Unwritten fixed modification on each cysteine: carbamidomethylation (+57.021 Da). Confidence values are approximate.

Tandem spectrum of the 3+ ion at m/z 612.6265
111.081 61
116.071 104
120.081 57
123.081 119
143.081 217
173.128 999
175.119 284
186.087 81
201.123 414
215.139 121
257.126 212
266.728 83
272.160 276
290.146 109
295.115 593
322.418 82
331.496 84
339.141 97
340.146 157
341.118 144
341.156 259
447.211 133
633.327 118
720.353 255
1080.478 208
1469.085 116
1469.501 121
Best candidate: SLAAGQEVSGDTSTLEDR - strong
Theoretical neutral mass: 1834.8545 Da
Mass error: +1.7 ppm
Intensity explained: 58%
Source protein: Acetyl-coenzyme A synthetase (acsA, Q31NI7)
Taxon: Synechococcus elongatus
Neutral mass: 1834.858 Da
Order not shown by the fragments: S1-L2, A4-V8, S9-T12, S13-E16
Annotated peaks:
* 143.08 = int. AA
* 173.13 = a2
* 175.12 = y1
* 186.09 = int. GQ
* 201.12 = b2
* 215.14 = int. TL
* 257.13 = int. AGQ
* 272.16 = b3
* 290.15 = y2
* 720.35 = y6
* 1080.48 = y10

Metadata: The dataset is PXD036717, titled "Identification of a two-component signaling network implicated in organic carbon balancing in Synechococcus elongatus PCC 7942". The material is from Synechococcus elongatus PCC 7942 = FACHB-805. Sample details: strain: PCC 7942; material: cells; genotype: sucrose export strain (CscB-SPS); extract: streptavidin-enriched biotinylated proteins; comparison: NblS-APEX2 bait versus parent strain without fusion. Enzymatic digestion was performed using trypsin. Tandem mass spectra were obtained on Q Exactive. Where isotope peaks gave a fragment's charge, it was converted to its singly charged m/z.